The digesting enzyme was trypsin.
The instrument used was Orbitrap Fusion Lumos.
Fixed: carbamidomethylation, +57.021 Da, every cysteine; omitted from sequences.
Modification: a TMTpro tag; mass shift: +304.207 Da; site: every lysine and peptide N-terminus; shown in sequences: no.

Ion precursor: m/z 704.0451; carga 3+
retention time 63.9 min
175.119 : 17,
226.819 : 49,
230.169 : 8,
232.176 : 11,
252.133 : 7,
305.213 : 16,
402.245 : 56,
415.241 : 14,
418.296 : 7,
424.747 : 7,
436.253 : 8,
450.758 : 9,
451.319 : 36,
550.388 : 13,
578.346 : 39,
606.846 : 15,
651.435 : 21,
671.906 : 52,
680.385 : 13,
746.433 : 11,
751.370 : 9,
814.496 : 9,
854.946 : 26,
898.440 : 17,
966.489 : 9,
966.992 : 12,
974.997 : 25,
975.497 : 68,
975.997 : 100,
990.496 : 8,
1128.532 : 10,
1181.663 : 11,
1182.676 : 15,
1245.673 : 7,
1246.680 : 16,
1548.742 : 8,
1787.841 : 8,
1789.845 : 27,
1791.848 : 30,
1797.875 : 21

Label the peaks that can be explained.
{"y1 +R": 175.119, "y3 +LN": 402.245, "y6 +YAD": 751.370, "y7 +F": 898.440, "y9 +TE": 1128.532, "b1 +M": 436.253, "b5++": 606.846, "b6++ +F": 680.385, "b9++ +YAD": 854.946, "tag ion": 305.213}

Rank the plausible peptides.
{"MNKTEFYADLNR": 0.99}

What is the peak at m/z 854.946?
The peak at m/z 854.946 is the ion b9++, which here means the first 9 residues (MNKTEFYAD), charge 2+.

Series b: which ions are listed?
b1, b5, b6 and b9.

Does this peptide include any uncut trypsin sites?
1, namely after K3.

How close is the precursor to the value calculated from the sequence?
Calc. m/z 704.0464, error -1.9 ppm.